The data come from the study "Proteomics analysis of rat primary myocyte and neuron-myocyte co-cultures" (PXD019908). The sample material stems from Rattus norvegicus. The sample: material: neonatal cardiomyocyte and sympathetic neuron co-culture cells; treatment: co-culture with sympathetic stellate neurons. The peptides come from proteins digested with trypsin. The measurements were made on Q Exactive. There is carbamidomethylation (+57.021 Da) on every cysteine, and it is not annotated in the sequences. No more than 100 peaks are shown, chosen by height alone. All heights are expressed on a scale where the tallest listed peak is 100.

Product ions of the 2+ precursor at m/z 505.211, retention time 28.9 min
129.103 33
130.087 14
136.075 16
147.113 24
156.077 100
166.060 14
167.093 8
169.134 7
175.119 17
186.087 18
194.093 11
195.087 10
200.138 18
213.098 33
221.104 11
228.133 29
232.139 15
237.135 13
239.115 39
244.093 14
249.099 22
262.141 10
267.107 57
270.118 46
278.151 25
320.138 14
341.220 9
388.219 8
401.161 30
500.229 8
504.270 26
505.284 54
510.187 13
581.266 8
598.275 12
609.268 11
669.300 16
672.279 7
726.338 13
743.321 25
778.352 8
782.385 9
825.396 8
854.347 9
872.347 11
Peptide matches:
* HEAGDVMGGH, probability 99%
Modified residues: none
Elemental formula: C40H60N14O15S
Monoisotopic mass: 1008.4083 Da
Backbone bonds with an ion: 8 of 9
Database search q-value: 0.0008
Source protein: Cathepsin B (Ctsb, P00787)
Residues: 269-278
Taxon: Rattus norvegicus
Peak labels: 156.077 (y1); 267.107 (b2); 270.118 (y3); 239.115 (a2); 213.098 (y2); 401.161 (y4); 743.321 (y8); 249.099 (b2-H2O); 320.138 (b3-H2O); 244.093 (int. AGD); 510.187 (b5); 609.268 (b6); 872.347 (y9); 195.087 (y2-H2O); 854.347 (b9); 500.229 (y5); 581.266 (a6); 672.279 (y7)